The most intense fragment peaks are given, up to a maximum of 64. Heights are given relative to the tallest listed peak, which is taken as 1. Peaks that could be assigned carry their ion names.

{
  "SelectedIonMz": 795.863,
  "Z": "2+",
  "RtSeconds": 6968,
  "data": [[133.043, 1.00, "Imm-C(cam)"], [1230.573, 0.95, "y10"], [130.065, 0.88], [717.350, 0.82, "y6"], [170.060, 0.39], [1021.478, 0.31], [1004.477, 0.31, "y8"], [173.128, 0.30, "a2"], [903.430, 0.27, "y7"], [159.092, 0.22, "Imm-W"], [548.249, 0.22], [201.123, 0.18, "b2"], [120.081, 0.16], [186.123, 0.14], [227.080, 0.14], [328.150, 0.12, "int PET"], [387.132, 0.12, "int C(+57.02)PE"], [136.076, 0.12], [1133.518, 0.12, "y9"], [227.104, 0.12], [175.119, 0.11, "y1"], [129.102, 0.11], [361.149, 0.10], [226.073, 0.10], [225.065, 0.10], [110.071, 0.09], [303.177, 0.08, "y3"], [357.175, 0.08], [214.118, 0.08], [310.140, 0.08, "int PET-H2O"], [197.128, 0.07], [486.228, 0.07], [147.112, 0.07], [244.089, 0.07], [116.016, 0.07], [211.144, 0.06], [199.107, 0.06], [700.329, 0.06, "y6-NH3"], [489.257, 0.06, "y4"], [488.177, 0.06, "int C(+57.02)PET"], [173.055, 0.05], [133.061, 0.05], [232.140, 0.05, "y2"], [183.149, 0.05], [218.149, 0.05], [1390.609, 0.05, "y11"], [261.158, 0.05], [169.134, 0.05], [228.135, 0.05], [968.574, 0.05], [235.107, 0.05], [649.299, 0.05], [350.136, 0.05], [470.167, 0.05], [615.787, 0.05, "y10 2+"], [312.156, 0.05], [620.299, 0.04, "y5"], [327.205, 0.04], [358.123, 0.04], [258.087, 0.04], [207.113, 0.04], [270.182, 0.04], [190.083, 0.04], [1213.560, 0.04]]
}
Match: SLC(+57.02)PETWPMWAGR 99%
Mods: carbamidomethylation on C3; Intensity explained: 53%; Bond coverage: 11 of 12; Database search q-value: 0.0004; From protein: Unconventional myosin-Ic (Myo1c, Q9WTI7); Residues: 677-689; Organism: Mus musculus; Neutral mass: 1589.711 Da

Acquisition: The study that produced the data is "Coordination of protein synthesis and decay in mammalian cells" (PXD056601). The material is from Mus musculus. For digestion, trypsin was used. For these measurements the instrument was Orbitrap Exploris 480 and fragmentation was done by HCD.